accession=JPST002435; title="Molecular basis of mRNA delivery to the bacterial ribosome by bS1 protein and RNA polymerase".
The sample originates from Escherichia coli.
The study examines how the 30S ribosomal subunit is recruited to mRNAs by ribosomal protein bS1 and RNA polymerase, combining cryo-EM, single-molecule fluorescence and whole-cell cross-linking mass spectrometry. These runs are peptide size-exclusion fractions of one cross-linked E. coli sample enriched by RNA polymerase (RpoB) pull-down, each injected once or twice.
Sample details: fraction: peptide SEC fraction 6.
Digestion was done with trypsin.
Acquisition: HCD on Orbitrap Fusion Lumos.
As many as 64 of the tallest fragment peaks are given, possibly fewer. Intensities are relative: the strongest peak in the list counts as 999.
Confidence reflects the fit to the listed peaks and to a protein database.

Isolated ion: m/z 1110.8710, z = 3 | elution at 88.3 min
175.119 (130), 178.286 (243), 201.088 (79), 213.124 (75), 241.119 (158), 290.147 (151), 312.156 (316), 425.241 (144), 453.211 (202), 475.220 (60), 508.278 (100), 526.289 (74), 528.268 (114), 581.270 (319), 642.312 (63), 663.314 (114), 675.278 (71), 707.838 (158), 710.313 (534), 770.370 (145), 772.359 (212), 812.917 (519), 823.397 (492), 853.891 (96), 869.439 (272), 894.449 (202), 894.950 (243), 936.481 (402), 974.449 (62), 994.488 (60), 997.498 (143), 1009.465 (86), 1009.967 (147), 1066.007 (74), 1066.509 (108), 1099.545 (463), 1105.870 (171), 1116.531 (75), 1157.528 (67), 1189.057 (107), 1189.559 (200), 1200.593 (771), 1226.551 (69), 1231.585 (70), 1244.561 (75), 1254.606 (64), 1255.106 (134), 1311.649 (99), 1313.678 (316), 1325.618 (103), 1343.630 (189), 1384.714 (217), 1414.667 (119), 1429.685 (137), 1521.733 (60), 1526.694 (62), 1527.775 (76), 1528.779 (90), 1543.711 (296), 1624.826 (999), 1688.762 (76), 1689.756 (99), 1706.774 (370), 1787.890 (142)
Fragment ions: 175.119 (y1+) | 201.088 (internal AE) | 213.124 (internal PE[Methyl]-CO) | 241.119 (internal PE[Methyl]) | 290.147 (y2+) | 312.156 (internal PE[Methyl]A) | 425.241 (internal PE[Methyl]AI) | 453.211 (y3+) | 475.220 (internal YPE[Methyl]A) | 526.289 (internal PE[Methyl]AIT) | 528.268 (b5+) | 581.270 (y4+) | 642.312 (b6+) | 710.313 (y5+) | 770.370 (b7+) | 812.917 (y13++) | 823.397 (y6+) | 869.439 (b8+) | 894.449 (y14++) | 894.950 (y14++ iso1) | 936.481 (y7+) | 994.488 (y16++) | 997.498 (b9+) | 1099.545 (y8+) | 1157.528 (b10+) | 1200.593 (y9+) | 1226.551 (b11-H2O+) | 1231.585 (y20++) | 1244.561 (b11+) | 1313.678 (y10+) | 1325.618 (b12-H2O+) | 1343.630 (b12+) | 1384.714 (y11+) | 1414.667 (b13+) | 1526.694 (b14-NH3+) | 1527.775 (y12+) | 1528.779 (y12+ iso1) | 1543.711 (b14+) | 1624.826 (y13+) | 1688.762 (b15-H2O+) | 1689.756 (b15-NH3+) | 1706.774 (b15+) | 1787.890 (y14+)
Interpretation: IEDGINQVQC[Carbamidomethyl]SVAEYPE[Methyl]AITYLLEQYDR
P(correct): 90%
Elemental formula: C146H224N36O51S
Calculated monoisotopic mass: 3329.5762 Da
Error: +4.5 ppm
Matched intensity: 79%
Bond coverage: 23 of 27
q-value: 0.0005
Residues whose order the peaks leave open: I1-I5